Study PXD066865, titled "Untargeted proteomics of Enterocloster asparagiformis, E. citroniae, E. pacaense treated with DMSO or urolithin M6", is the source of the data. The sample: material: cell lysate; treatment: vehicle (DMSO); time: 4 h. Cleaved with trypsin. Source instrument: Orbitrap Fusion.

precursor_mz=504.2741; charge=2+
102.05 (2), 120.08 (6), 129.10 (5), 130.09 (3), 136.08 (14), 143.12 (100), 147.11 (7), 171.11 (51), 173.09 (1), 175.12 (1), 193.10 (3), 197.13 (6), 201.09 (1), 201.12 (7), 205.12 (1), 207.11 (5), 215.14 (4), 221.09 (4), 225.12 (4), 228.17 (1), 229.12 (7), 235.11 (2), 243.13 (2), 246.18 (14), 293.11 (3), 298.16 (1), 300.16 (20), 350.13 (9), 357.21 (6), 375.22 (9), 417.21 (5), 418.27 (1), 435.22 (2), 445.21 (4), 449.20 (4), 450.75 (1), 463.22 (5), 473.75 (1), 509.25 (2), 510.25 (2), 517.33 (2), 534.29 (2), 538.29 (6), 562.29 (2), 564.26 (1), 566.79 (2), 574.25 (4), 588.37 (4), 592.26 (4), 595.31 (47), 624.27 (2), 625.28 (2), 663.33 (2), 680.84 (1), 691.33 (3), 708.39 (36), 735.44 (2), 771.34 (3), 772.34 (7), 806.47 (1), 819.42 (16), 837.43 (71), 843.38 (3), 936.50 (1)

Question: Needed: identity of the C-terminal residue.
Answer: Residue: lysine (K).

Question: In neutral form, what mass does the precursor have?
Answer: First m/z − 1.00728, then × 2: 1006.534 Da.

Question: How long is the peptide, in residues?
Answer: 9 amino acid residues.

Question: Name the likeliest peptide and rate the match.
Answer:
* AVELGYEVK: 0.99

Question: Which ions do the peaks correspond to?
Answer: 143.12 = a2, 837.43 = y7, 171.11 = b2, 595.31 = y5, 708.39 = y6, 300.16 = b3, 819.42 = y7-18, 246.18 = y2, 136.08 = imm Y, 375.22 = y3, 350.13 = internal-GYE, 147.11 = y1, 201.12 = internal-VE-28, 229.12 = internal-VE, 357.21 = y3-18, 538.29 = y4, 129.10 = y1-18, 463.22 = internal-ELGY, 221.09 = internal-GY, 225.12 = internal-EL-18, 215.14 = internal-EL-28, 449.20 = internal-GYEV, 193.10 = internal-GY-28, 130.09 = y1-17, 293.11 = internal-YE, 102.05 = imm E, 243.13 = internal-EL, 298.16 = y5(2+), 936.50 = y8, 228.17 = y2-18